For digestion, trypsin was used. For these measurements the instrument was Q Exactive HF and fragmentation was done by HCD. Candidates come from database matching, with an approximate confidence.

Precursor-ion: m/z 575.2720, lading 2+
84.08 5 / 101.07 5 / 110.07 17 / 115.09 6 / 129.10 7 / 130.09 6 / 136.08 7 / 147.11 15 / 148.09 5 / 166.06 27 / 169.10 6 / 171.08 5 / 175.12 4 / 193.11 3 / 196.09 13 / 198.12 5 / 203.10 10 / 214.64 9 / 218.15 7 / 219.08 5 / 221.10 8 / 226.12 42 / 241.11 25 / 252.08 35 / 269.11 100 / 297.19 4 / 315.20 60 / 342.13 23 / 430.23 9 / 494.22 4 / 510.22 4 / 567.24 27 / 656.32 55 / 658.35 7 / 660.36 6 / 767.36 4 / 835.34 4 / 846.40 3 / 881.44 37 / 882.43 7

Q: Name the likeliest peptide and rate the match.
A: MHPQPEDPAK - high

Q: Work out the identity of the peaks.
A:
b2	269.11
y3	315.20
y6	656.32
int PQ	226.12
y8	881.44
int PQPED	567.24
a2	241.11
int PED	342.13
imm H	110.07
y1	147.11
y4	430.23
y1-H2O	129.10
y2	218.15
y1-NH3	130.09
int PA	169.10
imm K-NH3	84.08
imm Q	101.07
int PQ-CO	198.12
int PEDPA	510.22
y7-NH3	767.36
b4	494.22
y3-H2O	297.19
b7	835.34